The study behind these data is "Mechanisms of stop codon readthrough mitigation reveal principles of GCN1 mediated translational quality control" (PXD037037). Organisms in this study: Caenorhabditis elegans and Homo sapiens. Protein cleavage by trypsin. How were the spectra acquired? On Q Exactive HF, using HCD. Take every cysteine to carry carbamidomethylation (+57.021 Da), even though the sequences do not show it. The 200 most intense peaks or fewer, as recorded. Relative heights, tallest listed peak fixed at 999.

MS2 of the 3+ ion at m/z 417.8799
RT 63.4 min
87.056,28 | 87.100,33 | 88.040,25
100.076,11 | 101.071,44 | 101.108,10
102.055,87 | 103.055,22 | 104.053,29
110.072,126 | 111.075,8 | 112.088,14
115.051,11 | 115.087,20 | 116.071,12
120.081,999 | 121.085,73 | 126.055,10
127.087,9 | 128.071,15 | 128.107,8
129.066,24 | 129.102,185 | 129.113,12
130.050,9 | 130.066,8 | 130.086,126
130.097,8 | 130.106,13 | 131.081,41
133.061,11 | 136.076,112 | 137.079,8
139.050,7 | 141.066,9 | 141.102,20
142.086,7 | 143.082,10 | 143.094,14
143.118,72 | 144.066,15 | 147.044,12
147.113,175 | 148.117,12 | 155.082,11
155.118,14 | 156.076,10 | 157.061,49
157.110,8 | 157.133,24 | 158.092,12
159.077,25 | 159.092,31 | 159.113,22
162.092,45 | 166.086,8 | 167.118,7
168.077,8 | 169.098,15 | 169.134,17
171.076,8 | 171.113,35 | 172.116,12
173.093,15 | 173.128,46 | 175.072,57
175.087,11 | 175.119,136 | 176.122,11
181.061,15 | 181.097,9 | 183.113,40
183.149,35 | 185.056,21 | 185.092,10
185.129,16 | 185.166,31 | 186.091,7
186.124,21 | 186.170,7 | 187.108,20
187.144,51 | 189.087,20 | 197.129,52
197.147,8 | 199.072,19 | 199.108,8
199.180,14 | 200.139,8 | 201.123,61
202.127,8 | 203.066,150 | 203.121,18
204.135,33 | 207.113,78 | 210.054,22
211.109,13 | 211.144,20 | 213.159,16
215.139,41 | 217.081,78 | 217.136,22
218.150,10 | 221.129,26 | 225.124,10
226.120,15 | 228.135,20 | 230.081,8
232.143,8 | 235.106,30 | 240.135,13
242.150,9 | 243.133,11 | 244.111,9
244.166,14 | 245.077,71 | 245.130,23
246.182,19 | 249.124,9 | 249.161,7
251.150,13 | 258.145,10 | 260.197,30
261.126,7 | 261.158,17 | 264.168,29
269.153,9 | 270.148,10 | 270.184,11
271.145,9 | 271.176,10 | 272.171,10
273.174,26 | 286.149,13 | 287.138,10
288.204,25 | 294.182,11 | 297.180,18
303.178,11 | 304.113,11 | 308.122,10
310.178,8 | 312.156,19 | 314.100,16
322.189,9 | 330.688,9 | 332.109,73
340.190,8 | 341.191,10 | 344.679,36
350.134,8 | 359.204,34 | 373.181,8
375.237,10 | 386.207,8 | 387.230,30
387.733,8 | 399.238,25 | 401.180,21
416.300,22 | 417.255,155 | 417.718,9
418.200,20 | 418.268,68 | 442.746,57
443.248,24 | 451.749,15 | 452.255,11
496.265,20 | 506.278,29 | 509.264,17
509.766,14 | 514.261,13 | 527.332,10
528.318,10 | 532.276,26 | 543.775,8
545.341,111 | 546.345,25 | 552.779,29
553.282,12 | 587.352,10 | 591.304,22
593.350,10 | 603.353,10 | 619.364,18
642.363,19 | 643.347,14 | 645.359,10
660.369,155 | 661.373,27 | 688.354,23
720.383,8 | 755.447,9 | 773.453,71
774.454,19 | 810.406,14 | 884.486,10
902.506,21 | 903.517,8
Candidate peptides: {"FSDEIDERLK": "firm, 99%"}
Modified residues: none
Precursor mass error: +2.9 ppm
Explained intensity: 52%
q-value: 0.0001
Protein: Peptidyl-prolyl cis-trans isomerase (cyn-12, Q18445)
Residues: 80-89
Taxon: Caenorhabditis elegans
Stretches of unproven order: E7-R8
Ion assignments: 147.113 -> y_1, 260.197 -> y_2, 545.341 -> y_4, 273.174 -> y_4 2+, 660.369 -> y_5, 330.688 -> y_5 2+, 773.453 -> y_6, 387.230 -> y_6 2+, 451.749 -> y_7 2+, 509.264 -> y_8 2+, 552.779 -> y_9 2+, 235.106 -> b_2, 350.134 -> b_3, 129.102 -> y_1-H2O, 130.086 -> y_1-NH3, 200.139 -> y_3-NH3 2+, 527.332 -> y_4-H2O, 528.318 -> y_4-NH3, 264.168 -> y_4-H2O 2+, 642.363 -> y_5-H2O, 643.347 -> y_5-NH3, 755.447 -> y_6-H2O, 884.486 -> y_7-H2O, 442.746 -> y_7-H2O 2+, 543.775 -> y_9-H2O 2+, 207.113 -> a_2, 175.072 -> internal-SD-CO, 185.056 -> internal-SD-H2O, 203.066 -> internal-SD, 215.139 -> internal-EI-CO, 217.081 -> internal-DE-CO, 225.124 -> internal-EI-H2O, 243.133 -> internal-EI, 245.077 -> internal-DE, 286.149 -> internal-ER, 314.100 -> internal-SDE-H2O, 332.109 -> internal-SDE, 399.238 -> internal-ERL, 401.180 -> internal-DER, 514.261 -> internal-IDER, 88.040 -> immonium D, 101.108 -> immonium K, 102.055 -> immonium E, 112.088 -> immonium R-NH3, 120.081 -> immonium F, 129.113 -> immonium R, 121.085 -> immonium F isotope, 148.117 -> y_1 isotope, 387.733 -> y_6 2+ isotope, 443.248 -> y_7-H2O 2+ isotope, 452.255 -> y_7 2+ isotope, 509.766 -> y_8 2+ isotope, 546.345 -> y_4 isotope, 553.282 -> y_9 2+ isotope, 661.373 -> y_5 isotope, 774.454 -> y_6 isotope